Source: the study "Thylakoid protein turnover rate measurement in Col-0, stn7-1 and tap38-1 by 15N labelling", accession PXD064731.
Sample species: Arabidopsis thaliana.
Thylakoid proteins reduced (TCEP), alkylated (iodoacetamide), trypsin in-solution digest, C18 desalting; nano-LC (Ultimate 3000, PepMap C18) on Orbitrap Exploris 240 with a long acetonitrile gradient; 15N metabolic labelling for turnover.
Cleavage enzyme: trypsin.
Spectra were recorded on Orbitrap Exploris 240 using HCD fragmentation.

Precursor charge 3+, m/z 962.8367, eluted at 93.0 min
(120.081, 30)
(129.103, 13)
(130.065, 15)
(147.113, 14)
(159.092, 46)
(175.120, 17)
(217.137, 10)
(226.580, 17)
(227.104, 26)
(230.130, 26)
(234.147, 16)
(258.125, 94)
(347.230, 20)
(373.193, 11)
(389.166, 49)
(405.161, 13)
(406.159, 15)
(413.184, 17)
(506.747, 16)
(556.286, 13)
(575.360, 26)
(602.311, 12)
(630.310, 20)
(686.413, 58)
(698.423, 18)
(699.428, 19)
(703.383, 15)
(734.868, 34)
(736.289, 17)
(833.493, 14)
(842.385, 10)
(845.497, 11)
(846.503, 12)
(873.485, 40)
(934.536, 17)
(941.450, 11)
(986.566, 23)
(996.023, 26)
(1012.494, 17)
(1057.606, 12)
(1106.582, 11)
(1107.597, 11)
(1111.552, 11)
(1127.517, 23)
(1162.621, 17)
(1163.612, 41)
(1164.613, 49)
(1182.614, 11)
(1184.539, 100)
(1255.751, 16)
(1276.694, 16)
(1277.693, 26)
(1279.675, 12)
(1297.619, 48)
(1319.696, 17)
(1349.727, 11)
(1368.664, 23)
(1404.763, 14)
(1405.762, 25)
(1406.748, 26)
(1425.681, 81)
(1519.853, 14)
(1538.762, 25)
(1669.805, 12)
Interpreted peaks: 175.120 [y1 +R] | 703.383 [y7] | 873.485 [y9 +GI] | 986.566 [y10 +L] | 1057.606 [y11 +A] | 1319.696 [y13 +DF] | 842.385 [b10] | 941.450 [b11 +V] | 1012.494 [b12 +A] | 1111.552 [b13 +V] | 1182.614 [b14 +A] | 120.081 [imm F]
Top candidate: IPGGAC(+57.02)SGAAVAVATNAVDFALGIDTVGGVR (confidence 90%)
PTMs: carbamidomethylation on C6
Formula: C124H204N36O41S
Theoretical neutral mass: 2885.4705 Da
Intensity explained: 14%
Cleavages seen: 11 of 30
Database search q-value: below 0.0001
Order taken from the database: I1-A10, T15-V18, D19-F20, G23-I24, D25-V30